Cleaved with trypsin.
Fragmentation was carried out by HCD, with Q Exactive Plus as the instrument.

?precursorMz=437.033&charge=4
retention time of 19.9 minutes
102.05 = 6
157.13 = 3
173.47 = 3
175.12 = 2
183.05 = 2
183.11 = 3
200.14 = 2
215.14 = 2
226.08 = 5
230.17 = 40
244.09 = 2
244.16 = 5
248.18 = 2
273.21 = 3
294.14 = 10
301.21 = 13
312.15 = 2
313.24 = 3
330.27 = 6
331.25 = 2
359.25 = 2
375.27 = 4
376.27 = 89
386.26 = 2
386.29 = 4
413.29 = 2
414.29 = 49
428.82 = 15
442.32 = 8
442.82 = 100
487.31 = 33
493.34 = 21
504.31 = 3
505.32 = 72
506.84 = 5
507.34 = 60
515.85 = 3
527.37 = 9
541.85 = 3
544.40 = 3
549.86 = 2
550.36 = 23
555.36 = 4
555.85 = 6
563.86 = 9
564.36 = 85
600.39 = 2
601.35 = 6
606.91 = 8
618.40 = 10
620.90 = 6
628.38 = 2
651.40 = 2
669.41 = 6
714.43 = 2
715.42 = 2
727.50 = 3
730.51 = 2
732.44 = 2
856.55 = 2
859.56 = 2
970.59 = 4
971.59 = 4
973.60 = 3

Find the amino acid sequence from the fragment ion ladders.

A neutral mass of 1744.103 Da follows from the precursor at m/z 437.033 with charge 4+.

y ladder, read from the C-terminal end, beginning with water plus a proton (19.018):
y1 376.27: +357.25 = K(+229.16)
y2 505.32: +129.05 = E
y3 618.40: +113.08 = L/I
y4 732.44: +114.04 = N
The last y ion falls 1012.67 short of MH+, which corresponds to an unread stretch

b ions read from the N-terminal end; the starting point is a proton (1.007):
b1 301.21: +300.20 = A with the terminal +229.16
b2 414.29: +113.08 = L/I
b3 527.37: +113.08 = L/I

Joining the ladders at b 527.37 and y 732.44: 486.31 = a gap that fits E + K(+229.16) (order open)

Partial sequence: (tmt)-ALL[486.31 Da]NLEK(tmt). Any L could be I.

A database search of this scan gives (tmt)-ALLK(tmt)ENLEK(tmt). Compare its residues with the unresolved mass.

K(tmt)E accounts for the 486.31 gap (calc. 486.300).
The whole peptide comes to 1744.107 Da, against 1744.103 measured.

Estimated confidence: 99%
Interpreted peaks: 102.05 is immonium E; 226.08 is int EN-H2O; 230.17 is intact tag; 244.09 is int EN; 244.16 is y2-H2O++; 273.21 is a1; 301.21 is b1; 359.25 is y1-NH3; 376.27 is y1; 386.29 is a2; 414.29 is b2; 442.82 is b4++; 487.31 is y2-H2O; 505.32 is y2; 507.34 is b5++; 527.37 is b3; 555.36 is b6-H2O++; 555.85 is b6-NH3++; 564.36 is b6++; 600.39 is y3-H2O; 601.35 is int K(tmt)EN; 618.40 is y3; 620.90 is b7++; 714.43 is y4-H2O; 715.42 is y4-NH3; 732.44 is y4